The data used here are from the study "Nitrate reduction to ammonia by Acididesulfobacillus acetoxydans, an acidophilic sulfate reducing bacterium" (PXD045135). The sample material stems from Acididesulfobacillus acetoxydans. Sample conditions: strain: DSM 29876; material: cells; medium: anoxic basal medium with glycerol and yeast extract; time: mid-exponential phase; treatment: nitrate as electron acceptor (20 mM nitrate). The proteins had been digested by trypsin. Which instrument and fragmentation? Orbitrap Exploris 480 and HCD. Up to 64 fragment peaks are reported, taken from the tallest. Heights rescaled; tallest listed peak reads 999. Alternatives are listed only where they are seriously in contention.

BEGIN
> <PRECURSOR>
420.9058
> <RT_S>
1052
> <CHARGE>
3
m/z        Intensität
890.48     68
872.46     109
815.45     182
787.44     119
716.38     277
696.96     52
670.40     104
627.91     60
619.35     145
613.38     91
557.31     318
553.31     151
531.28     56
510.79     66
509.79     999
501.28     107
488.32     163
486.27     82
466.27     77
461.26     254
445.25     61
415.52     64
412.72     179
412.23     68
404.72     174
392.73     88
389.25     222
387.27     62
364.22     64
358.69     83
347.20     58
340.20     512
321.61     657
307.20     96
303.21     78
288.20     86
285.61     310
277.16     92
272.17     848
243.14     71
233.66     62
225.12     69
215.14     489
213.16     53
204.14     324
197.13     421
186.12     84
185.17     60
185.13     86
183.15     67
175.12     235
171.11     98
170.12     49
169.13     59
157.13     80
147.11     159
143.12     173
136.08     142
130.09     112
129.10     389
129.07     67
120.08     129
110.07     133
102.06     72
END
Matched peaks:
y1 +K: 147.11
y2 +G: 204.14
y3 +V: 303.21
y4 +Y: 466.27
y7++ +RAD: 404.72
y8++ +I: 461.26
y9++ +P: 509.79
b2 +EL: 243.14
b3 +P: 340.20
y1-H2O: 129.10
y1-NH3: 130.09
y2-H2O: 186.12
y9-NH3++: 501.28
b2-H2O: 225.12
a1: 102.06
a2: 215.14
internal PIRAD: 553.31
internal PIRADY: 716.38
imm Y: 136.08
Candidate: ELPIRADYVGK (confidence 99%)
Modified residues: none
Elemental formula: C57H93N15O17
Monoisotopic mass: 1259.6874 Da
Precursor mass error: +6.5 ppm
Bond coverage: 7 of 10
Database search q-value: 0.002
Protein's organism: Acididesulfobacillus acetoxydans
Neutral mass: 1259.696 Da